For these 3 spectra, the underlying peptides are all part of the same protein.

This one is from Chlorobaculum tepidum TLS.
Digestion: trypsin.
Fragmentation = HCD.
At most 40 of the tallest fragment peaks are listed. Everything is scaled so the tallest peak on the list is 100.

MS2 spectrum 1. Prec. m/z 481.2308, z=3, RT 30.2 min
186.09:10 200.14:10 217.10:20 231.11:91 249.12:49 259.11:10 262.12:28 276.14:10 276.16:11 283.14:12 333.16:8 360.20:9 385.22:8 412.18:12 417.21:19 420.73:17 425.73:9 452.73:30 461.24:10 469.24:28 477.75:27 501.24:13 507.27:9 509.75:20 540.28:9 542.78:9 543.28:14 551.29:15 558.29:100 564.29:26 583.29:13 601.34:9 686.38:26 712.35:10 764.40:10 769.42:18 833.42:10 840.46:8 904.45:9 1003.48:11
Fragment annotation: 276.16 [y2], 461.24 [y4], 558.29 [y5], 686.38 [y6], 833.42 [y7], 417.21 [y7^2+], 904.45 [y8], 452.73 [y8^2+], 509.75 [y9^2+], 583.29 [y10^2+], 540.28 [y5-H2O], 769.42 [y7-CH4SO], 385.22 [y7-CH4SO^2+], 840.46 [y8-CH4SO], 420.73 [y8-CH4SO^2+], 477.75 [y9-CH4SO^2+], 501.24 [y9-NH3^2+], 551.29 [y10-CH4SO^2+], 259.11 [b2-H2O], 249.12 [a2], 262.12 [internal FN], 276.14 [internal M(ox)K], 283.14 [internal PNA], 333.16 [internal FNA], 412.18 [internal PNAE]
Peptide call: EFFNAM(ox)KPNAEK 0.99

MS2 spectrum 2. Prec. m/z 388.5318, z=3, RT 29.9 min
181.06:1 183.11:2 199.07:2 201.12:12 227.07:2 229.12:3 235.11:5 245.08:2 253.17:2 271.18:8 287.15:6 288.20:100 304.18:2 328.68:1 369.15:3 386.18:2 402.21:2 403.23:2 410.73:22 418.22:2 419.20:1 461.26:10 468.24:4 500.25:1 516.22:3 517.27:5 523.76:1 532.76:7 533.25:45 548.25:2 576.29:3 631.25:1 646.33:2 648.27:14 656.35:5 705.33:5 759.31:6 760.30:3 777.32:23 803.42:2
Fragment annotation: 288.20 [y2], 403.23 [y3], 517.27 [y4], 410.73 [y6^2+], 468.24 [y7^2+], 532.76 [y8^2+], 229.12 [b2], 271.18 [y2-NH3], 500.25 [y4-NH3], 656.35 [y5-NH3], 328.68 [y5-NH3^2+], 803.42 [y6-NH3], 402.21 [y6-NH3^2+], 523.76 [y8-H2O^2+], 201.12 [a2], 227.07 [internal ED-H2O], 245.08 [internal ED], 304.18 [internal FR], 386.18 [internal RND], 418.22 [internal FRN], 419.20 [internal DFR], 533.25 [internal DFRN], 548.25 [internal EDFR]
Peptide call: VEDFRNDIR 0.99

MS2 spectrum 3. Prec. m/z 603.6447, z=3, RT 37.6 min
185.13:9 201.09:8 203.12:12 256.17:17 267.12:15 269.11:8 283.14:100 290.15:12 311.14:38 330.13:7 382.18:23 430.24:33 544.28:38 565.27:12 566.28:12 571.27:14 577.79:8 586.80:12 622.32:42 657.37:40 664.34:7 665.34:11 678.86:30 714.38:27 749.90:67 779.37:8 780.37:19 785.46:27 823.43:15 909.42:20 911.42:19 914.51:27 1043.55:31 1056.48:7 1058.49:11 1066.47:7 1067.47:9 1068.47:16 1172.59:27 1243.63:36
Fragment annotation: 430.24 [y4], 544.28 [y5], 657.37 [y6], 785.46 [y7], 914.51 [y8], 1043.55 [y9], 1172.59 [y10], 586.80 [y10^2+], 1243.63 [y11], 622.32 [y11^2+], 678.86 [y12^2+], 714.38 [y13^2+], 749.90 [y14^2+], 823.43 [y15^2+], 311.14 [b2], 382.18 [b3], 577.79 [y10-H2O^2+], 283.14 [a2], 185.13 [internal AI], 201.09 [internal AE], 256.17 [internal AAI], 290.15 [internal FAA], 330.13 [internal AEE]
Peptide call: YFAAIAEEEKINPASR 0.99

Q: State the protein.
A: Trigger factor (tig, Q8KB57).

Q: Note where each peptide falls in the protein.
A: YFAAIAEEEKINPASR (74-89), VEDFRNDIR (258-266), EFFNAMKPNAEK (329-340).

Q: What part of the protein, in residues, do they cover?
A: 37 of the 426 residues, or 9%.